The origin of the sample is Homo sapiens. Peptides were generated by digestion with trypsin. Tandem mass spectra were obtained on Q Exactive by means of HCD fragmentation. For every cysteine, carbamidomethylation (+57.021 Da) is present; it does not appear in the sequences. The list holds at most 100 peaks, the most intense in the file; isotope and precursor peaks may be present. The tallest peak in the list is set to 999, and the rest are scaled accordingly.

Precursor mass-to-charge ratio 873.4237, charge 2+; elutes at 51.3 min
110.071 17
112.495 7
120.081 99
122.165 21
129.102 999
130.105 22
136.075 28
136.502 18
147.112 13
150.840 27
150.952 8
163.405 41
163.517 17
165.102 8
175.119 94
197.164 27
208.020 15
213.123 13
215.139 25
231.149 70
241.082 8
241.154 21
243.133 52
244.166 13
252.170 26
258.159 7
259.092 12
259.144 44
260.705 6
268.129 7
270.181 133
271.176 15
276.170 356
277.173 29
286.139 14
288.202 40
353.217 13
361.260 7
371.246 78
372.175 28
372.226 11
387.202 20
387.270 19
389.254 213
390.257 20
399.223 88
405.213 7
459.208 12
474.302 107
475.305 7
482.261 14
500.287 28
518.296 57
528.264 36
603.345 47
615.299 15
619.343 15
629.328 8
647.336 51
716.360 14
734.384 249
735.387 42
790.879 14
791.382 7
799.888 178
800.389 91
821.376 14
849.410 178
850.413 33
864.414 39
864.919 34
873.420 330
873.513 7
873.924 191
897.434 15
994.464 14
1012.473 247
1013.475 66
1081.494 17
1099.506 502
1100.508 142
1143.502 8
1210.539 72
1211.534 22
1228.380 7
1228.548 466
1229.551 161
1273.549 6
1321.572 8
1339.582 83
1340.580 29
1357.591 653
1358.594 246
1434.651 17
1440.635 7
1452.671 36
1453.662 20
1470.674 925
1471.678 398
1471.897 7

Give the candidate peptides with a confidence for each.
{"FKLEESYDMESVLR": "near certain, 99%"}

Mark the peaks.
120.081 immonium F; 136.075 immonium Y; 175.119 y1; 215.139 internal-LE-CO; 241.082 internal-EE-H2O; 243.133 internal-LE; 258.159 b2-H2O; 259.092 internal-EE; 259.144 b2-NH3; 271.176 y2-NH3; 276.170 b2; 277.173 b2 M+1; 288.202 y2; 361.260 a3; 371.246 b3-H2O; 372.175 internal-LEE; 372.226 b3-NH3; 387.270 y3; 389.254 b3; 390.257 b3 M+1; 459.208 internal-LEES; 474.302 y4; 475.305 y4 M+1; 500.287 b4-H2O; 518.296 b4; 603.345 y5; 619.343 a5; 629.328 b5-H2O; 647.336 b5; 716.360 b6-H2O; 790.879 y13-H2O²⁺; 791.382 y13-H2O²⁺ M+1; 799.888 y13²⁺; 800.389 y13²⁺ M+1; 849.410 y7; 850.413 y7 M+1; 864.414 prec-H2O²⁺; 864.919 prec-H2O²⁺ M+1; 873.420 prec²⁺; 873.924 prec²⁺ M+1; 897.434 b7; 1081.494 y9-H2O; 1099.506 y9; 1100.508 y9 M+1; 1143.502 b9; 1210.539 y10-H2O; 1211.534 y10-H2O M+1; 1228.548 y10; 1229.551 y10 M+1; 1339.582 y11-H2O; 1340.580 y11-H2O M+1; 1357.591 y11; 1358.594 y11 M+1; 1440.635 b12-H2O; 1452.671 y12-H2O; 1453.662 y12-H2O M+1; 1470.674 y12; 1471.678 y12 M+1

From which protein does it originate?
Serpin B6 (SERPINB6, P35237), residues 274 to 287.